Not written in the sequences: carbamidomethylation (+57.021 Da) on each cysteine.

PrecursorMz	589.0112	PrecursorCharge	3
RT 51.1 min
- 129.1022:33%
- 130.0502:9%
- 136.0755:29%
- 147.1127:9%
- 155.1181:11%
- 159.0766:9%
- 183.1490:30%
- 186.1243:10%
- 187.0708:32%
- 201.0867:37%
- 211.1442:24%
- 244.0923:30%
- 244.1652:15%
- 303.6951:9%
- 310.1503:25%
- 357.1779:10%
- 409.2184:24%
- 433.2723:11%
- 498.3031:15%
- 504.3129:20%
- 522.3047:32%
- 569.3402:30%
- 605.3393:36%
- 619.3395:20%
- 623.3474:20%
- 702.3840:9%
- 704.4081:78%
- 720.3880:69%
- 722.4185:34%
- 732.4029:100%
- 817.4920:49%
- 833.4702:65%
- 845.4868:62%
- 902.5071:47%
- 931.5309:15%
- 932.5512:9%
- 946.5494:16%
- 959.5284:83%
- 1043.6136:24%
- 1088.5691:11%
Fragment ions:
147.11	y1
433.27	y4
504.31	y5
619.34	y6
720.39	y7
833.47	y8
946.55	y9
1043.61	y10
310.15	b3
409.22	b4
522.30	b5
623.35	b6
722.42	b7
932.55	b9
129.10	y1-H2O
702.38	y7-H2O
605.34	b6-H2O
704.41	b7-H2O
159.08	int(TG)
183.15	int(PL-CO)
186.12	int(GK)
187.07	int(DA)
211.14	int(PL)
Sequence: TAHVITVPLITDATGKK
How sure: very strong
Modified residues: none
Chemical formula: C79H137N21O24
Error: -1.6 ppm
Intensity explained: 53%
Backbone bonds with an ion: 12 of 16
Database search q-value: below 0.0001
From protein: Tyrosine--tRNA ligase (tyrS, Q8DS44)
Residues: 213-229
Taxon: Streptococcus mutans
Measured neutral mass: 1764.012 Da
Order not fixed by the main ion series: T1-H3, T14-K16
Probably co-isolated: RVIEAYLGGEA, charge 2, m/z 589.31; its peaks: b4 498.30, b5 569.34, b6 732.40, b7 845.49, b8 902.51, b9 959.53, b10 1088.57

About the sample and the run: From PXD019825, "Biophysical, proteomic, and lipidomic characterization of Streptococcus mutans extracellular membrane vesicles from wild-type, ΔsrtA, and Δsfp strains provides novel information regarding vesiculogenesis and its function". The sample was prepared from Streptococcus mutans serotype C. Enzymatic digestion was performed using trypsin. Acquired on Q Exactive HF.